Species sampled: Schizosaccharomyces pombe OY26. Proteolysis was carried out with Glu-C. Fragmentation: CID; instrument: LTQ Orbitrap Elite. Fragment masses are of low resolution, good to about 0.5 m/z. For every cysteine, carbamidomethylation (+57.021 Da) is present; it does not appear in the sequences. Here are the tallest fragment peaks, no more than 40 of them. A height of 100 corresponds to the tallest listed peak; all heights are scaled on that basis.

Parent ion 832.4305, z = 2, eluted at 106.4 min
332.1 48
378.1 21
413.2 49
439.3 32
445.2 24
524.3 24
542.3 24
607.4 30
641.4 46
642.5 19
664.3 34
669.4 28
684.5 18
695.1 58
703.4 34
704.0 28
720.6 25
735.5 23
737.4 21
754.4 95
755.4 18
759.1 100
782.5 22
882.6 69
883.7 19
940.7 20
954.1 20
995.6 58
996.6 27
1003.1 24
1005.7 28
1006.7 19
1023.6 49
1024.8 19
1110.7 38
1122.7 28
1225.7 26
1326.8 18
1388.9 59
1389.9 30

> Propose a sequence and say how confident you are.
[Gln->pyro-Glu]-QLITDDLKLVEHQE - 0.99

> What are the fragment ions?
413.2 [y3] | 542.3 [y4] | 641.4 [y5] | 754.4 [y6] | 882.6 [y7] | 995.6 [y8] | 1110.7 [y9] | 1225.7 [y10] | 1326.8 [y11] | 720.6 [y12++] | 439.3 [b4] | 669.4 [b6] | 782.5 [b7] | 1023.6 [b9] | 1122.7 [b10] | 1388.9 [b12] | 695.1 [b12++] | 759.1 [b13++] | 524.3 [y4-H2O] | 737.4 [y6-NH3] | 1005.7 [b9-H2O] | 642.5 [y5 iso1] | 755.4 [y6 iso1] | 883.7 [y7 iso1] | 996.6 [y8 iso1] | 1006.7 [b9-H2O iso1] | 1024.8 [b9 iso1] | 1389.9 [b12 iso1]

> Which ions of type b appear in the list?
b4, b6, b7, b9, b10, b12 and b13.